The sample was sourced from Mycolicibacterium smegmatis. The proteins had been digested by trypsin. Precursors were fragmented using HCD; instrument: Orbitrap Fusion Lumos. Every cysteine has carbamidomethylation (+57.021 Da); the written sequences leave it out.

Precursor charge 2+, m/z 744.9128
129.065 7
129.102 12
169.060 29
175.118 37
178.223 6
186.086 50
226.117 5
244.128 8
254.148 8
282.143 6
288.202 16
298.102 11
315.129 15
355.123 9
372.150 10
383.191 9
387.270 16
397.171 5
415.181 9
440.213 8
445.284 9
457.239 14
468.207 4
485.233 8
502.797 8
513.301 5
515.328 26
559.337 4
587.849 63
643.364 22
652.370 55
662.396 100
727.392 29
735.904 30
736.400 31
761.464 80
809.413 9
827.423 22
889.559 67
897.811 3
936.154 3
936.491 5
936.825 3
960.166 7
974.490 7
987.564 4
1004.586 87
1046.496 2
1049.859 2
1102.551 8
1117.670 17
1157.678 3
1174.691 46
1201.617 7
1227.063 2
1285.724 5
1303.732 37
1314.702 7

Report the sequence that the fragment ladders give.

Precursor record: m/z 744.9128 | charge 2+ | neutral mass 1487.811 Da.

Start at 19.018 (water plus a proton) and follow the y series from the C-terminus:
y1 175.118: +156.100 = R
y2 288.202: +113.084 = L/I
y3 387.270: +99.068 = V
y4 515.328: +128.058 = Q
y5 662.396: +147.068 = F
y6 761.464: +99.068 = V
y7 889.559: +128.095 = K
y8 1004.586: +115.027 = D
y9 1117.670: +113.084 = L/I
y10 1174.691: +57.021 = G
y11 1303.732: +129.041 = E
Gap between the last y ion and the whole peptide (MH+): 185.09 = possibly A + N, or G + Q

b series, N-terminal end first, starting from the mass of a proton (1.007):
b2 186.086: +185.079 = possibly A + N, or G + Q
b3 315.129: +129.043 = E
b4 372.150: +57.021 = G
b5 485.233: +113.083 = L/I
b? 827.423: +342.190 = possibly R + W
b? 974.490: +147.067 = F
b? 1102.551: +128.061 = Q
b? 1201.617: +99.066 = V
b? 1314.702: +113.085 = L/I
The gap from the last b ion to the whole peptide (MH+, less water) is 156.11, which corresponds to R

Putting the steps together: {185.079}EGLDKVFQVLR. This is not a full sequence. Each L may be isoleucine.

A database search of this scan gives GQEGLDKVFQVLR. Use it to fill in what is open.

The gap of 185.079 is GQ, calculated 185.080.
Total: 1487.810 Da calculated, 1487.811 Da from the precursor.

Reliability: firm
Ion assignments: 662.396: y5, 1004.586: y8, 761.464: y6, 889.559: y7, 587.849: y10++, 652.370: y11++, 186.086: b2, 1174.691: y10, 1303.732: y11, 175.118: y1, 736.400: precursor-NH3++, 735.904: precursor-H2O++, 169.060: b2-NH3, 515.328: y4, 827.423: b8, 643.364: y11-H2O++, 1117.670: y9, 288.202: y2, 387.270: y3, 315.129: b3, 457.239: a5, 298.102: b3-NH3, 372.150: b4, 809.413: b8-H2O, 445.284: y7++, 355.123: b4-NH3, 415.181: int EGLD, 502.797: y8++, 244.128: int DK, 485.233: b5, 1102.551: b10, 1314.702: b12, 974.490: b9, 1201.617: b11, 1285.724: y11-H2O, 559.337: y9++, 468.207: b5-NH3, 987.564: y8-NH3